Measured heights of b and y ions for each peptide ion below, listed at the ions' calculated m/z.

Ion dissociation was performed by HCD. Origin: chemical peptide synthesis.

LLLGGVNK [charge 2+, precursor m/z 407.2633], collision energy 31
<peaks>
[147.113,20%] <y1>
[227.175,43%] <b2>
[261.156,38%] <y2>
[294.179,11%] <y6(2+)>
[360.224,4%] <y3>
[417.246,7%] <y4>
[474.267,50%] <y5>
[587.351,100%] <y6>
[700.435,25%] <y7>
</peaks>

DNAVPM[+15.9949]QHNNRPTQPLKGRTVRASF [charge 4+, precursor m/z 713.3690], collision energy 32
<peaks>
[230.077,29%] <b2>
[301.114,40%] <b3>
[400.183,4%] <b4>
[648.029,2%] <y17(3+)>
[680.373,1%] <y6>
[693.715,2%] <y18(3+)>
[736.402,5%] <y19(3+)>
[779.447,2%] <y14(2+)>
[785.413,3%] <y20(3+)>
[817.764,100%] <y21(3+)>
[850.787,6%] <y22(3+)>
[874.466,5%] <y23(3+)>
</peaks>

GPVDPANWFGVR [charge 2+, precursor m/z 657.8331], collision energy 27
<peaks>
[155.081,52%] <b2>
[175.119,7%] <y1>
[254.150,30%] <b3>
[274.187,1%] <y2>
[331.209,9%] <y3>
[369.177,80%] <b4>
[466.230,3%] <b5>
[473.748,27%] <y8(2+)>
[478.277,10%] <y4>
[531.262,12%] <y9(2+)>
[537.267,4%] <b6>
[580.796,1%] <y10(2+)>
[629.322,8%] <y11(2+)>
[651.310,2%] <b7>
[664.357,9%] <y5>
[778.399,8%] <y6>
[837.389,1%] <b8>
[849.437,7%] <y7>
[946.489,100%] <y8>
[984.457,1%] <b9>
[1061.516,40%] <y9>
[1140.547,1%] <b11>
[1160.585,10%] <y10>
</peaks>

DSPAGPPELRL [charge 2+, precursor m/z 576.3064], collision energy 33
<peaks>
[132.102,4%] <y1>
[203.066,5%] <b2>
[288.203,3%] <y2>
[300.119,5%] <b3>
[314.195,2%] <y5(2+)>
[362.721,31%] <y6(2+)>
[371.156,7%] <b4>
[391.232,6%] <y7(2+)>
[401.287,11%] <y3>
[426.751,1%] <y8(2+)>
[428.178,10%] <b5>
[475.277,100%] <y9(2+)>
[510.759,1%] <b10(2+)>
[518.793,3%] <y10(2+)>
[525.230,1%] <b6>
[530.330,2%] <y4>
[627.382,19%] <y5>
[724.435,55%] <y6>
[781.457,78%] <y7>
[852.494,34%] <y8>
[949.547,10%] <y9>
</peaks>

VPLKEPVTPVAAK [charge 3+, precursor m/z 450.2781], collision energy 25
<peaks>
[147.113,4%] <y1>
[197.128,12%] <b2>
[218.150,3%] <y2>
[243.158,37%] <y5(2+)>
[284.179,1%] <b5(2+)>
[289.187,8%] <y3>
[293.682,16%] <y6(2+)>
[310.213,1%] <b3>
[332.705,19%] <b6(2+)>
[382.239,11%] <b7(2+)>
[388.255,5%] <y4>
[391.742,5%] <y8(2+)>
[432.763,18%] <b8(2+)>
[438.307,2%] <b4>
[456.263,1%] <y9(2+)>
[481.289,2%] <b9(2+)>
[485.308,79%] <y5>
[520.311,14%] <y10(2+)>
[530.824,1%] <b10(2+)>
[566.342,2%] <b11(2+)>
[567.350,6%] <b5>
[576.853,23%] <y11(2+)>
[586.356,39%] <y6>
[601.861,1%] <b12(2+)>
[625.379,100%] <y12(2+)>
[664.403,6%] <b6>
[685.424,2%] <y7>
[763.471,8%] <b7>
[782.477,18%] <y8>
[864.519,5%] <b8>
[911.520,7%] <y9>
[961.572,1%] <b9>
[1039.615,2%] <y10>
</peaks>

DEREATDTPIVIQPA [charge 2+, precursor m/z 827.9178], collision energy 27
<peaks>
[187.108,100%] <y2>
[315.166,9%] <y3>
[428.250,2%] <y4>
[459.694,4%] <b8(2+)>
[508.220,26%] <b9(2+)>
[564.762,32%] <b10(2+)>
[601.258,2%] <b5>
[614.296,41%] <b11(2+)>
[670.838,9%] <b12(2+)>
[734.868,3%] <b13(2+)>
[817.332,12%] <b7>
[918.380,19%] <b8>
[1128.517,39%] <b10>
[1227.585,41%] <b11>
[1340.669,29%] <b12>
[1468.728,55%] <b13>
</peaks>

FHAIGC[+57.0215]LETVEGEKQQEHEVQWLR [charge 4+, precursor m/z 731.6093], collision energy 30
<peaks>
[175.119,9%] <y1>
[285.135,100%] <b2>
[356.172,29%] <b3>
[464.721,5%] <b8(2+)>
[469.256,6%] <b4>
[474.282,7%] <y3>
[484.259,7%] <y7(2+)>
[515.245,5%] <b9(2+)>
[526.277,15%] <b5>
[556.281,5%] <y13(3+)>
[599.296,5%] <y14(3+)>
[602.341,6%] <y4>
[632.318,6%] <y15(3+)>
[666.001,17%] <y16(3+)>
[676.839,6%] <y10(2+)>
[686.308,28%] <b6>
[701.409,15%] <y5>
[740.886,14%] <y11(2+)>
[799.392,17%] <b7>
[805.408,5%] <y12(2+)>
[819.061,18%] <y20(3+)>
[830.452,16%] <y6>
[833.918,52%] <y13(2+)>
[856.755,13%] <y21(3+)>
[880.434,45%] <y22(3+)>
[898.440,58%] <y14(2+)>
[928.435,23%] <b8>
[947.974,29%] <y15(2+)>
[967.511,14%] <y7>
[998.498,46%] <y16(2+)>
[1063.019,28%] <y17(2+)>
[1119.561,14%] <y18(2+)>
[1228.087,14%] <y20(2+)>
</peaks>

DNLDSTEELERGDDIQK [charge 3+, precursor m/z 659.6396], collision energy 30
<peaks>
[147.113,35%] <y1>
[230.077,90%] <b2>
[275.171,8%] <y2>
[343.161,9%] <b3>
[388.255,12%] <y3>
[416.220,7%] <y7(2+)>
[480.741,5%] <y8(2+)>
[503.282,7%] <y4>
[537.283,5%] <y9(2+)>
[601.804,10%] <y10(2+)>
[666.326,22%] <y11(2+)>
[716.849,20%] <y12(2+)>
[760.365,74%] <y13(2+)>
[817.879,100%] <y14(2+)>
[874.421,42%] <y15(2+)>
</peaks>

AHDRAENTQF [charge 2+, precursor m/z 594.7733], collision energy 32
<peaks>
[166.086,50%] <y1>
[209.103,80%] <b2>
[276.138,51%] <b5(2+)>
[397.681,64%] <b7(2+)>
[448.204,91%] <b8(2+)>
[512.234,58%] <b9(2+)>
[680.311,63%] <b6>
[794.354,73%] <b7>
[895.402,100%] <b8>
[980.443,51%] <y8>
[1023.460,34%] <b9>
</peaks>

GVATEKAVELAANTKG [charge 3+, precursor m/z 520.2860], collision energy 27
<peaks>
[157.097,27%] <b2>
[204.134,5%] <y2>
[228.134,7%] <b3>
[245.635,1%] <y5(2+)>
[281.153,5%] <y6(2+)>
[305.182,5%] <y3>
[329.182,2%] <b4>
[337.695,4%] <y7(2+)>
[378.716,1%] <b8(2+)>
[419.225,11%] <y4>
[443.237,3%] <b9(2+)>
[458.225,1%] <b5>
[490.262,28%] <y5>
[499.779,3%] <b10(2+)>
[535.298,1%] <b11(2+)>
[551.317,6%] <y11(2+)>
[561.299,31%] <y6>
[586.320,1%] <b6>
[615.838,6%] <y12(2+)>
[657.357,11%] <b7>
[666.362,23%] <y13(2+)>
[674.383,16%] <y7>
[701.880,100%] <y14(2+)>
[756.425,7%] <b8>
[803.426,9%] <y8>
[885.468,20%] <b9>
[902.494,4%] <y9>
[973.531,5%] <y10>
[998.552,4%] <b10>
[1069.589,1%] <b11>
[1101.626,1%] <y11>
</peaks>

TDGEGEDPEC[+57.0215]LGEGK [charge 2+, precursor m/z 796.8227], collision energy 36
<peaks>
[204.134,31%] <y2>
[217.082,38%] <b2>
[274.103,45%] <b3>
[390.198,42%] <y4>
[403.146,11%] <b4>
[503.282,26%] <y5>
[663.313,36%] <y6>
[889.408,100%] <y8>
[1004.435,25%] <y9>
[1190.499,12%] <y11>
</peaks>

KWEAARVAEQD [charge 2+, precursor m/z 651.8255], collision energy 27
<peaks>
[134.045,2%] <y1>
[262.103,23%] <y2>
[315.182,19%] <b2>
[391.146,6%] <y3>
[444.224,12%] <b3>
[456.756,3%] <b8(2+)>
[462.183,5%] <y4>
[515.261,5%] <b4>
[521.277,16%] <b9(2+)>
[561.251,3%] <y5>
[585.307,67%] <b10(2+)>
[586.298,5%] <b5>
[587.778,14%] <y10(2+)>
[717.353,9%] <y6>
[742.399,7%] <b6>
[788.390,16%] <y7>
[841.468,6%] <b7>
[859.427,41%] <y8>
[912.505,13%] <b8>
[988.469,92%] <y9>
[1041.548,23%] <b9>
[1174.549,100%] <y10>
</peaks>